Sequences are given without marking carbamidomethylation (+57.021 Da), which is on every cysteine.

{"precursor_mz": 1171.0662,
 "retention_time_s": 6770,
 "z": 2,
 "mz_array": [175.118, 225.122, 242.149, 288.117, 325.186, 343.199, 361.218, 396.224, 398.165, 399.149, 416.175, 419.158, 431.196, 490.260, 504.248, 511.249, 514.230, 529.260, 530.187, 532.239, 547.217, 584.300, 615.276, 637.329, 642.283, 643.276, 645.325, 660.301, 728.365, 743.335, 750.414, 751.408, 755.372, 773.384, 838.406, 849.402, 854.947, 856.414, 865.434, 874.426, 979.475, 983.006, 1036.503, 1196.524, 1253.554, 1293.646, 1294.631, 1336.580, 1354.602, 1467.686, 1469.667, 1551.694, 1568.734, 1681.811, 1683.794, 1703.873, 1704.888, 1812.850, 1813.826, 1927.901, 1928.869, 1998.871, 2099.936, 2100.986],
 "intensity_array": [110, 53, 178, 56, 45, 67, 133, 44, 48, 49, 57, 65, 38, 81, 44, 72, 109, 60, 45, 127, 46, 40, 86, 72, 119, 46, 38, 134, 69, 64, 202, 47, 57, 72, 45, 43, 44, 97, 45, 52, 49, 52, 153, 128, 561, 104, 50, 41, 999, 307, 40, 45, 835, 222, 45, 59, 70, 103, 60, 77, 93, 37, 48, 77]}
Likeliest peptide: IQTADMITITGCGNDLFESVR (prob. 99%)
Modified residues: only the fixed ones
Molecular formula: C98H161N27O35S2
Mass error: +3.8 ppm
Explained intensity: 77%
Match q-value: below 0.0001
Protein: Lysophospholipase (BATR1942_20770, A0ABN3ZIE5)
Residues: 69-89
Observed mass: 2340.118 Da
Order not shown by the fragments: I1-Q2, S19-V20
What each peak is: 175.12 (y1), 225.12 (b2-NH3), 242.15 (b2), 288.12 (int TAD), 325.19 (b3-H2O), 343.20 (b3), 361.22 (y3), 396.22 (b4-H2O), 416.18 (int QTAD), 419.16 (int TADM), 431.20 (int ADMI), 490.26 (y4), 511.25 (b5-H2O), 529.26 (b5), 637.33 (y5), 642.28 (b6-H2O), 643.28 (b6-NH3), 660.30 (b6), 750.41 (y6), 755.37 (b7-H2O), 773.38 (b7), 856.41 (b8-H2O), 865.43 (y7), 874.43 (b8), 979.48 (y8), 1036.50 (y9), 1196.52 (y10), 1253.55 (y11), 1336.58 (y12-H2O), 1354.60 (y12), 1467.69 (y13), 1551.69 (y14-NH3), 1568.73 (y14), 1681.81 (y15), 1812.85 (y16), 1927.90 (y17)

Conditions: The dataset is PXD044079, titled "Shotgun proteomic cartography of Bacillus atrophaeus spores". Origin (species): Bacillus atrophaeus ATCC 9372. Sample conditions: strain: ATCC 9372; material: spores; extract: SDS-PAGE single band, trypsin digest. Digestion protease: trypsin. Acquisition instrument: Q Exactive HF.